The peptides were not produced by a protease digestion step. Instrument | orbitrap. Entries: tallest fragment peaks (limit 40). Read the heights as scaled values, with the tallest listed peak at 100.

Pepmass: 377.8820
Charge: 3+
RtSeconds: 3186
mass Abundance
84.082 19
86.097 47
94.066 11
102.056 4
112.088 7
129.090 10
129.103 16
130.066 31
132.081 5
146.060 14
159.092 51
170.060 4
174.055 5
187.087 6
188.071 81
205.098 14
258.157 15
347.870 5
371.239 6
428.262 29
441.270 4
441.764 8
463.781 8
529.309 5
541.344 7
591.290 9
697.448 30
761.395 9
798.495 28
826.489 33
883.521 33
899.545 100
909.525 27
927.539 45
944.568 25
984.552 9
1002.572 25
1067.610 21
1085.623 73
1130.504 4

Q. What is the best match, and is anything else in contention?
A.
- RTLGLRETW | near certain

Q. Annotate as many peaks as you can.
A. 205.098 (y1+) | 591.290 (y4+) | 761.395 (y6+) | 258.157 (b2+) | 371.239 (b3+) | 428.262 (b4+) | 541.344 (b5+) | 697.448 (b6+) | 826.489 (b7+) | 927.539 (b8+) | 187.087 (y1-H2O+) | 909.525 (b8-H2O+) | 798.495 (a7+) | 899.545 (a8+) | 86.097 (immonium L/I) | 102.056 (immonium E) | 112.088 (immonium R-NH3) | 159.092 (immonium W)

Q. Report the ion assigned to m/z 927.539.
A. What appears at m/z 927.539 is b8+, namely the first 8 residues (RTLGLRET), charge 1+.

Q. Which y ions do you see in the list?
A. y1, y4 and y6.

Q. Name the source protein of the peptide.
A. Merlin (NF2, P35240), residues 52 to 60.